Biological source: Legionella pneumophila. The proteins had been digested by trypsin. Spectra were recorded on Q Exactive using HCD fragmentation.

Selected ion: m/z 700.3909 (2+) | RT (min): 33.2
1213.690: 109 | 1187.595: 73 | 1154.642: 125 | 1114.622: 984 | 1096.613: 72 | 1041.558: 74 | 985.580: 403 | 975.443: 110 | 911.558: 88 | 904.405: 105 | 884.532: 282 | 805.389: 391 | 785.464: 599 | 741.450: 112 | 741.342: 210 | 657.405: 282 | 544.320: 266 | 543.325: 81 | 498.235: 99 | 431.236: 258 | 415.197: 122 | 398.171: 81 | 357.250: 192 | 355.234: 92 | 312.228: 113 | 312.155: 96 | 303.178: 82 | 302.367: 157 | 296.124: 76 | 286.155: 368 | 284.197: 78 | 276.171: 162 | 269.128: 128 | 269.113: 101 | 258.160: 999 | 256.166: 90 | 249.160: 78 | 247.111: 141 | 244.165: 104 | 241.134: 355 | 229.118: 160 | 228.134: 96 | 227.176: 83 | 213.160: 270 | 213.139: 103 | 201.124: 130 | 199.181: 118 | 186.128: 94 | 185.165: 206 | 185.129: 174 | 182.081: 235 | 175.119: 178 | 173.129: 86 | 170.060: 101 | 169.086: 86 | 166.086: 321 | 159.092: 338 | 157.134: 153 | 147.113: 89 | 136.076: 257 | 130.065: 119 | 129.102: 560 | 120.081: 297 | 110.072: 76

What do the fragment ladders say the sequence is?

The precursor sits at m/z 700.3909 with charge 2+, so the neutral mass is 1398.767 Da.

Series: y; read from: C-terminus; start: water plus a proton (19.018):
y1 175.119: +156.101 = R
y2 303.178: +128.059 = Q
y3 431.236: +128.058 = Q
y4 544.320: +113.084 = L/I
y5 657.405: +113.085 = L/I
y6 785.464: +128.059 = Q
y7 884.532: +99.068 = V
y8 985.580: +101.048 = T
y9 1114.622: +129.042 = E
y10 1213.690: +99.068 = V
Subtracting the last y ion from MH+: 186.08 = W

b series, read from the N-terminus, beginning at a proton (1.007):
b2 286.155: +285.148 = tentatively E + R, or V + W, order unknown
b3 415.197: +129.042 = E

The peptide matched here is WVETVQLIQQR; its mass is calculated as 1398.762 Da. The masses do not tell L from I, so that choice is not read from the ladders.

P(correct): 0.99
Fragment annotation: 159.092 (imm(W)), 173.129 (int. TV-CO), 175.119 (y1), 199.181 (int. LI-CO), 201.124 (int. TV), 227.176 (int. LI), 228.134 (int. VQ), 229.118 (int. VE), 258.160 (a2), 286.155 (b2), 303.178 (y2), 355.234 (int. QLI), 415.197 (b3), 431.236 (y3), 498.235 (b4-H2O), 544.320 (y4), 657.405 (y5), 785.464 (y6), 884.532 (y7), 985.580 (y8), 1096.613 (y9-H2O), 1114.622 (y9), 1213.690 (y10)